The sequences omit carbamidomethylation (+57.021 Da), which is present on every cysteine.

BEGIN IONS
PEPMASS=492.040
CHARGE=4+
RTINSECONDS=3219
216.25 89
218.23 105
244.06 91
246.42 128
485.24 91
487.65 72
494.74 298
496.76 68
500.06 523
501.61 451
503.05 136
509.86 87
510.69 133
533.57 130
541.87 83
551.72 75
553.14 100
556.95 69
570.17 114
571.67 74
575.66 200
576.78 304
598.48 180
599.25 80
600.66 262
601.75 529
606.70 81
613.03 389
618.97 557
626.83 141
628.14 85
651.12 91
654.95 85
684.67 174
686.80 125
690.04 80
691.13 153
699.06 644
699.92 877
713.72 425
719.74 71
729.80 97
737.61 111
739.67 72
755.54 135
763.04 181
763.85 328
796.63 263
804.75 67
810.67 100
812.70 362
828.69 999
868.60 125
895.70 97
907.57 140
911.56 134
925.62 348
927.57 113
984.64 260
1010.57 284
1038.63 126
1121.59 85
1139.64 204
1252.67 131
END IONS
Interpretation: IEVVKPSDLGVDLTPRVK
Probability: 0.99
Next best: none found
Modifications: none
Explained intensity: 30%
Cleavages seen: 10 of 17
Protein's organism: Pogona vitticeps
Precursor neutral mass: 1964.131 Da
Assigned peaks: 828.69 y7 | 699.06 y13^2+ | 713.72 y6 | 812.70 y15^2+ | 600.66 y5 | 984.64 y9 | 763.04 y14^2+ | 1252.67 b12 | 246.42 y2 | 1038.63 b10 | 868.60 b8 | 927.57 y8 | 810.67 y7-18 | 551.72 b5-18 | 487.65 precursor-18^4+

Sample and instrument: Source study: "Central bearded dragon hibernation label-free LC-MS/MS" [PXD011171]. The sample derives from Pogona vitticeps. Proteolysis was carried out with trypsin. MS used: Orbitrap Fusion Lumos. Expect fragment mass errors of up to 0.5 m/z.